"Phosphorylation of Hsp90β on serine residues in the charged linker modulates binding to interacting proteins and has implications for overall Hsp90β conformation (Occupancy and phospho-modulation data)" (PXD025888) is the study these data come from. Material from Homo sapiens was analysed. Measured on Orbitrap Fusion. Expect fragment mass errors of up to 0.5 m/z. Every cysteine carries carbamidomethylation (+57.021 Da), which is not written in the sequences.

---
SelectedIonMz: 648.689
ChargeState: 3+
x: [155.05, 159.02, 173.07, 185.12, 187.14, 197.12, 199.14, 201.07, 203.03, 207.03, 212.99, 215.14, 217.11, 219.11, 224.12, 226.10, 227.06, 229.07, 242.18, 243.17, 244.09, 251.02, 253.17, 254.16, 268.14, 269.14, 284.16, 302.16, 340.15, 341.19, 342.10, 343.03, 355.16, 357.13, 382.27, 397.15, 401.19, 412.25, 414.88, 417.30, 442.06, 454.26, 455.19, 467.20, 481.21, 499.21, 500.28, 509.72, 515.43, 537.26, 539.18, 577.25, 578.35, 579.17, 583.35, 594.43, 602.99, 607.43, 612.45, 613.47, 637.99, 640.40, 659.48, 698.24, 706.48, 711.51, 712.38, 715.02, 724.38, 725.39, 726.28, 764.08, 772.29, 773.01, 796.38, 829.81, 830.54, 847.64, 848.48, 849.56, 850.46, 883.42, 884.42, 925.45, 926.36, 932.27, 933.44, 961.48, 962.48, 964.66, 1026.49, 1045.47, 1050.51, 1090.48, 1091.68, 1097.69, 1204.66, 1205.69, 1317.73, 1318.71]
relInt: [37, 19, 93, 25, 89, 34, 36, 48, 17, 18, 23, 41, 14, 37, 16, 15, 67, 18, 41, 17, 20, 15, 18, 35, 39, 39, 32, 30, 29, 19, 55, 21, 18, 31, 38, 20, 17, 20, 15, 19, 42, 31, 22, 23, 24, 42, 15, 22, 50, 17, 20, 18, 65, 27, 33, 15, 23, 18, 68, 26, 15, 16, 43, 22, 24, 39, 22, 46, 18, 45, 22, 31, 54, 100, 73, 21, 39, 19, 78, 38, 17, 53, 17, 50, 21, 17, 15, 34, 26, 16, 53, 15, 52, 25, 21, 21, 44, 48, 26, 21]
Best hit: ATIDPELNEIHVLSGLSK[+8.0142]
Chance of being right: 0.99
Modified residues: a heavy SILAC label on K18 | Molecular formula: C79[13C]6H142N20[15N]2O29 | Theoretical neutral mass: 1943.0455 Da | Cleavages seen: 16 of 17 | Observed mass: 1943.045 Da | Residues the ladder does not order: A1-T2
Peak identities: y1+ = 155.05, y2+ = 242.18, y3+ = 355.16, y4+ = 412.25, y5+ = 499.21, y6+ = 612.45, y7+ = 711.51, y8+ = 848.48, y9+ = 961.48, y10+ = 1090.48, y11+ = 1204.66, y11++ = 602.99, y12+ = 1317.73, y12++ = 659.48, y13++ = 724.38, y14++ = 772.29, y14+++ = 515.43, y15++ = 829.81, b2+ = 173.07, b4+ = 401.19, y2-H2O+ = 224.12, b3-H2O+ = 268.14, y5+ isotope = 500.28, y6+ isotope = 613.47, y8+ isotope = 849.56, y9+ isotope = 962.48, y12+ isotope = 1318.71